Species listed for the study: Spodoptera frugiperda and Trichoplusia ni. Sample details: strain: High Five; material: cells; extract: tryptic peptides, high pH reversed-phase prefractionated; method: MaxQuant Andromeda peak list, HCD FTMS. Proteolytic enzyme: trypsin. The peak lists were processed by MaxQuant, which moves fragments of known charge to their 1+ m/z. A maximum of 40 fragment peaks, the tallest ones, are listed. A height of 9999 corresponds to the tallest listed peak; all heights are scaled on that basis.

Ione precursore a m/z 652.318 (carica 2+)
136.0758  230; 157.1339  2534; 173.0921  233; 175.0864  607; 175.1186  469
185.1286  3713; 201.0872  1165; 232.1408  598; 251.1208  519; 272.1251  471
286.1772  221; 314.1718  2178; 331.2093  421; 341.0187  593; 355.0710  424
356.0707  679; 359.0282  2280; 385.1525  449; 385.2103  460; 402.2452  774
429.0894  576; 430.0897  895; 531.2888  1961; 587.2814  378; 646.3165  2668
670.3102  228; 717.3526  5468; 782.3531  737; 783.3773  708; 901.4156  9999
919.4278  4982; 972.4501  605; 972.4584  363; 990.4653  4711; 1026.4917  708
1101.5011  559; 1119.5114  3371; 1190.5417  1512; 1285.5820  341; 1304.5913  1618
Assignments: 175.1186 y1 +R; 232.1408 y2 +G; 331.2093 y3 +V; 402.2452 y4 +A; 531.2888 y5 +E; 646.3165 y6 +D; 717.3526 y7 +A; 919.4278 y8 +W(ox); 990.4653 y9 +A; 1119.5114 y10 +E; 1190.5417 y11 +A; 185.1286 b2 +LA; 314.1718 b3 +E; 385.2103 b4 +A; 587.2814 b5 +W(ox); 901.4156 y8-H2O; 972.4501 y9-H2O; 1101.5011 y10-H2O; 157.1339 a2; 286.1772 a3; 173.0921 int AE-CO; 201.0872 int AE; 272.1251 int AEA
Ranked matches:
1. LAEAW(ox)ADEAVGR: 90%
Chemical formula: C56H86N16O20; Calculated mass: 1302.6204 Da; Intensity explained: 81%; Cleavages seen: 11 of 11; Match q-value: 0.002; Protein match: Very long-chain specific acyl-CoA dehydrogenase, mitochondrial (LOC113500974, A0A7E5WBC8); Neutral mass: 1302.621 Da; Stretches of unproven order: none